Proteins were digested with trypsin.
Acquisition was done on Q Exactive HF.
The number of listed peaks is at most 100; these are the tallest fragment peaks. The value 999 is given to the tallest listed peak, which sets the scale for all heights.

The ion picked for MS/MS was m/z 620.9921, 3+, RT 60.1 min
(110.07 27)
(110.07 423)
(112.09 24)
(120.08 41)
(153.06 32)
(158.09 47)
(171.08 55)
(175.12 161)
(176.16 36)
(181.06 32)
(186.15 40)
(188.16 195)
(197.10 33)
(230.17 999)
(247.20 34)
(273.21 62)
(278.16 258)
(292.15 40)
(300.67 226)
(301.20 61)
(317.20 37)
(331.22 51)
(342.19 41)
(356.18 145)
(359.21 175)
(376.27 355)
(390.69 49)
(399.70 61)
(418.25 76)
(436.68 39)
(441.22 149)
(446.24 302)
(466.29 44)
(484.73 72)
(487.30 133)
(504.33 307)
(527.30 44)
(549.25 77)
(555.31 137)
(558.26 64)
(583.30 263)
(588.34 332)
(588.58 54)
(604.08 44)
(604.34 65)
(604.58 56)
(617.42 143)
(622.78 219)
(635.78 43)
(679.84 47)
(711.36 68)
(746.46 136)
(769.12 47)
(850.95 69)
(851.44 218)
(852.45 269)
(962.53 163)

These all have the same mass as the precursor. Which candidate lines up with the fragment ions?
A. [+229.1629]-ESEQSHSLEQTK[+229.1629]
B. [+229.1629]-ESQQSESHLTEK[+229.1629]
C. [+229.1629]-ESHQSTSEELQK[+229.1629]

The peptide is [+229.1629]-ESHQSTSEELQK[+229.1629] (C). Matches (b and y ions) = 3 for A, 3 for B and 14 for C.

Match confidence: near certain, 99%
Peak identities: 376.27 y1; 504.33 y2; 617.42 y3; 746.46 y4; 962.53 y6; 359.21 b1; 446.24 b2; 583.30 b3; 292.15 b3^2+; 711.36 b4; 356.18 b4^2+; 399.70 b5^2+; 558.26 b8^2+; 622.78 b9^2+; 487.30 y2-NH3; 390.69 b5-H2O^2+; 441.22 b6-H2O^2+; 484.73 b7-H2O^2+; 549.25 b8-H2O^2+; 331.22 a1; 418.25 a2; 555.31 a3; 110.07 Imm-H; 230.17 whole tag